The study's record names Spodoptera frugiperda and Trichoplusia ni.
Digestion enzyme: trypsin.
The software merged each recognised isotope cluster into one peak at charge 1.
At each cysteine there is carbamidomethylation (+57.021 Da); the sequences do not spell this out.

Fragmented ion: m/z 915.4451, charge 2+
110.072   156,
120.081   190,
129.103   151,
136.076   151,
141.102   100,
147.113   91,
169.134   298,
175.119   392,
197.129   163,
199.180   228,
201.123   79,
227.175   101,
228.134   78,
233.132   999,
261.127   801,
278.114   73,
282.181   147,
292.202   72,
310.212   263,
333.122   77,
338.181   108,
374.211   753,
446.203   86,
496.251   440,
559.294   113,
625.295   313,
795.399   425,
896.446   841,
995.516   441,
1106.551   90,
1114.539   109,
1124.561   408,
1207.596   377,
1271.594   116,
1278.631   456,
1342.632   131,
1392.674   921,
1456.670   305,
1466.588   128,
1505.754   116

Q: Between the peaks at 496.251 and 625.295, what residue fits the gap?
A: The peaks are 129.044 apart, matching glutamate (E) with residue mass 129.043.

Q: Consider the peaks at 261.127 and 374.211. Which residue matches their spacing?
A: The gap equals 113.084 and corresponds to leucine or isoleucine (L/I), which has a residue mass of 113.084.

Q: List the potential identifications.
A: M(+15.99)LINAM(+15.99)EVTGIEGTYR [99%]

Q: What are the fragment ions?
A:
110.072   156 [unassigned],
120.081   190 [unassigned],
129.103   151 [unassigned],
136.076   151 [immonium Y],
141.102   100 [unassigned],
147.113   91 [unassigned],
169.134   298 [unassigned],
175.119   392 [y(1)],
197.129   163 [b(2)-CH4SO],
199.180   228 [int LI-CO],
201.123   79 [int VT],
227.175   101 [int LI],
228.134   78 [int IN],
233.132   999 [a(2)],
261.127   801 [b(2)],
278.114   73 [unassigned],
282.181   147 [unassigned],
292.202   72 [unassigned],
310.212   263 [b(3)-CH4SO],
333.122   77 [int NAM(+15.99)],
338.181   108 [y(2)],
374.211   753 [b(3)],
446.203   86 [unassigned],
496.251   440 [y(4)],
559.294   113 [b(5)],
625.295   313 [y(5)],
795.399   425 [y(7)],
896.446   841 [y(8)],
995.516   441 [y(9)],
1106.551   90 [y(10)-H2O],
1114.539   109 [unassigned],
1124.561   408 [y(10)],
1207.596   377 [y(11)-CH4SO],
1271.594   116 [y(11)],
1278.631   456 [y(12)-CH4SO],
1342.632   131 [y(12)],
1392.674   921 [y(13)-CH4SO],
1456.670   305 [y(13)],
1466.588   128 [unassigned],
1505.754   116 [y(14)-CH4SO]

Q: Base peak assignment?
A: m/z 233.132 corresponds to a(2), i.e. the first 2 residues (ML), charge 1+, minus CO.

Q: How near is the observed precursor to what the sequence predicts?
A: The calculated value is m/z 915.4422, and the resulting error is +3.1 ppm.

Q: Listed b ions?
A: b2, b3 and b5.